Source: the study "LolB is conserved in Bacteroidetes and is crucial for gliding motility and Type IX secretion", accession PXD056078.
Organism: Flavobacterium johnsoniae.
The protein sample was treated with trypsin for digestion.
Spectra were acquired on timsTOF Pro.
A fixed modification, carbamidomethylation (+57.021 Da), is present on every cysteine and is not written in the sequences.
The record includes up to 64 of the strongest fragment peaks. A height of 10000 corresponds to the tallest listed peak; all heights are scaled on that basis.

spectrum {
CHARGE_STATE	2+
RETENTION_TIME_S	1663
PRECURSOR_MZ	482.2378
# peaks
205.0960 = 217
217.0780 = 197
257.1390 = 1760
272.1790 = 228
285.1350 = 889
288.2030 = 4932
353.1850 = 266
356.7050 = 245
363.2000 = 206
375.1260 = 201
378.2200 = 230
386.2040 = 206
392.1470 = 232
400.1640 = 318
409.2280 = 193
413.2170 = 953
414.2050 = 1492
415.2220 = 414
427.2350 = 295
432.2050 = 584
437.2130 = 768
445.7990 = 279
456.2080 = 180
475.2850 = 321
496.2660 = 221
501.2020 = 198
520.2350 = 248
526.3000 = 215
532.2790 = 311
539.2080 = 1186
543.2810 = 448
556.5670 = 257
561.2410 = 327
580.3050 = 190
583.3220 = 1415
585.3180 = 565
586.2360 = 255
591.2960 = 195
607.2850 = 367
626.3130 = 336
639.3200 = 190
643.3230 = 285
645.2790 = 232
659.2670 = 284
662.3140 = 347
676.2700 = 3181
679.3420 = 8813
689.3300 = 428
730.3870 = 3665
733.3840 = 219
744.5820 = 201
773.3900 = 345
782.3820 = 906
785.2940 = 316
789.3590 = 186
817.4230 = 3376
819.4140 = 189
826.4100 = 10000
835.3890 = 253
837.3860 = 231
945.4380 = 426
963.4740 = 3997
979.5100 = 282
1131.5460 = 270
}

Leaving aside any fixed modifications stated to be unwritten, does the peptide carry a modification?
No, nothing to report.

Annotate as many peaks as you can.
257.1390,a2+
285.1350,b2+
288.2030,y2+
386.2040,y3-NH3+
392.1470,int FED
432.2050,b3+
532.2790,y4+
561.2410,b4+
662.3140,y5-NH3+
676.2700,b5+
679.3420,y5+
789.3590,b6+
826.4100,y6+
963.4740,precursor+

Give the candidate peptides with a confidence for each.
1) HFFEDLR (99%)

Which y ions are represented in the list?
y2, y4, y5 and y6.

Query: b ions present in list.
b2, b3, b4, b5 and b6.